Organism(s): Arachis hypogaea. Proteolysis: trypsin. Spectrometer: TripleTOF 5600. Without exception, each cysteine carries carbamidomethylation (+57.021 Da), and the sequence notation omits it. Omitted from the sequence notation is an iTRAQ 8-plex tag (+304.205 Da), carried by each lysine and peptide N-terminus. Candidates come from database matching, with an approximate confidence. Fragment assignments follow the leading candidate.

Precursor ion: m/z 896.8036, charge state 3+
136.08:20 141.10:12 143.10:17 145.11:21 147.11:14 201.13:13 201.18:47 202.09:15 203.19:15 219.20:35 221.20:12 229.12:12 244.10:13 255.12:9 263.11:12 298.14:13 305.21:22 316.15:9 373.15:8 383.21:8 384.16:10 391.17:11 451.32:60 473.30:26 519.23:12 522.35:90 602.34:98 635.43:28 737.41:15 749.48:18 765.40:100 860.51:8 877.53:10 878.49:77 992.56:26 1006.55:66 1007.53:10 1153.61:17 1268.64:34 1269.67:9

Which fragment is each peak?
y1 +K 451.32
y2 +A 522.35
y3 +L 635.43
y4 +N 749.48
y5 +Q 877.53
y6 +D 992.56
b2 +PA 473.30
b3 +E 602.34
b4 +Y 765.40
b5 +L 878.49
b6 +Q 1006.55
b7 +F 1153.61
b8 +D 1268.64
y5-17 860.51
a4 737.41

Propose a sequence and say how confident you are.
PAEYLQFDLDSLDQNLAK [very strong, 99%]

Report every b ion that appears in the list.
b2, b3, b4, b5, b6, b7 and b8.

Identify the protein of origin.
Chlorophyll a-b binding protein, chloroplastic (Ahy_A10g049736, A0A444X279), residues 95 to 112; the same sequence is also encoded elsewhere (other genes: 1).

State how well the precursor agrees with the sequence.
By calculation the m/z is 896.8162, which means an error of -14.0 ppm.